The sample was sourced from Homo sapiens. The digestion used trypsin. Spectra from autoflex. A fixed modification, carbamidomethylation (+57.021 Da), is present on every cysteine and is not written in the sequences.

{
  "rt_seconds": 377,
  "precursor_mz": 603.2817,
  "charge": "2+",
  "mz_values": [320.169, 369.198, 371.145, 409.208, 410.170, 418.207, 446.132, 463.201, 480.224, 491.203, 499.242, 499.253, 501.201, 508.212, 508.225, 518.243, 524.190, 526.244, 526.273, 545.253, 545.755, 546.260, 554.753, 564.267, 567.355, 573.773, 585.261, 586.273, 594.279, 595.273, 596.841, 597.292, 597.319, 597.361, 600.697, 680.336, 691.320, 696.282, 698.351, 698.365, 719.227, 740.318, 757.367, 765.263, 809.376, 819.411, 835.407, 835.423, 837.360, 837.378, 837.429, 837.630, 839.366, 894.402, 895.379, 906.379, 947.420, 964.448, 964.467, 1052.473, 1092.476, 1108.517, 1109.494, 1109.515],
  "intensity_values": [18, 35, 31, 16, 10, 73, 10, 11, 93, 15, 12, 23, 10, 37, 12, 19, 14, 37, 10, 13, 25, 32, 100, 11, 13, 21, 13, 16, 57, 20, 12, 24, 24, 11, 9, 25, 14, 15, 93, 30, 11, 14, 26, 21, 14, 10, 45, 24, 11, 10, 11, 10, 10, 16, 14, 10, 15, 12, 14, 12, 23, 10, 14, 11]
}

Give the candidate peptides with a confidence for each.
PGSEHTVEGHR [very strong, 99%]

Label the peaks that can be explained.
[(369.20, "y3"), (597.32, "y5"), (698.35, "y6"), (835.42, "y7"), (418.21, "y7^2"), (964.47, "y8"), (526.24, "y9^2"), (1108.52, "y10"), (554.75, "y10^2"), (508.21, "b5"), (837.38, "b8"), (894.40, "b9"), (480.22, "y4-H2O"), (680.34, "y6-H2O"), (409.21, "y7-H2O^2"), (947.42, "y8-NH3"), (545.76, "y10-H2O^2"), (809.38, "a8"), (594.28, "p-H2O^2"), (546.26, "y10-H2O^2 iso1"), (1109.52, "y10 iso1")]

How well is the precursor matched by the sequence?
The theoretical value, m/z 603.2865, yields a relative error of -8.0 ppm.